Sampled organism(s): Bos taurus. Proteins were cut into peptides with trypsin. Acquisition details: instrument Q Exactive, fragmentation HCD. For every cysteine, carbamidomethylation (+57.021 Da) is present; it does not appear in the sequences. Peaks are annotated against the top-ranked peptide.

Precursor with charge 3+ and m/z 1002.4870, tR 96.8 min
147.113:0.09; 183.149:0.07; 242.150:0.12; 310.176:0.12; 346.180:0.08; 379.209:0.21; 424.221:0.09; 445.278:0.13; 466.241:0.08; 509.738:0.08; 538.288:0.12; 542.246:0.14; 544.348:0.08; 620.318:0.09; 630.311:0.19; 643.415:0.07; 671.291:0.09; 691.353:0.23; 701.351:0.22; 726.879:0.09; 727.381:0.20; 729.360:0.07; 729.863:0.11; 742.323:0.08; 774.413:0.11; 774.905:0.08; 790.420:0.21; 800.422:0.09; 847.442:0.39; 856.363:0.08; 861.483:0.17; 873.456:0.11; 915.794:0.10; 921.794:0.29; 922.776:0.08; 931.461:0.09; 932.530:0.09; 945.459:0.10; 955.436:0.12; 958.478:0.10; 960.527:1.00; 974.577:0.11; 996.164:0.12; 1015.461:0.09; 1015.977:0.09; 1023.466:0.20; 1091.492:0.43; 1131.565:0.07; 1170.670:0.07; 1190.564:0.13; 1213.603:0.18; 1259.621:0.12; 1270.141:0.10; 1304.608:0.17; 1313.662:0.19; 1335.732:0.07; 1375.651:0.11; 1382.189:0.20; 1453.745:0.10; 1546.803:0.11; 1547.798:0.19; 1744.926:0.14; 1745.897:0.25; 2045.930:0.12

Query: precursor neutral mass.
First m/z − 1.00728, then × 3: 3004.439 Da.

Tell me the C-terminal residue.
The residue is lysine (K).

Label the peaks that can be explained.
y1	147.11
internal-AAV	242.15
y2	310.18
b8^2	346.18
b10^2	424.22
y7^2	466.24
y4	538.29
internal-PLSED	542.25
b7	620.32
internal-PLSEDE	671.29
b8	691.35
y5	701.35
b9	790.42
y6	800.42
b10	847.44
y7	931.46
a11	932.53
b11	960.53
y17^2	1023.47
y8	1091.49
b13	1170.67
y9	1190.56
y10	1304.61
y11	1375.65
y17	2045.93

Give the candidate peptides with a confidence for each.
HVSPAGAAVGIPLSEDEANVCMVYDLYK
Reliability: 0.99

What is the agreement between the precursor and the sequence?
Taking 1002.4843 as the calculated m/z, the error equals +2.7 ppm.

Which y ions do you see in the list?
y1, y2, y4, y5, y6, y7, y8, y9, y10, y11 and y17.

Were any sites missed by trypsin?
No.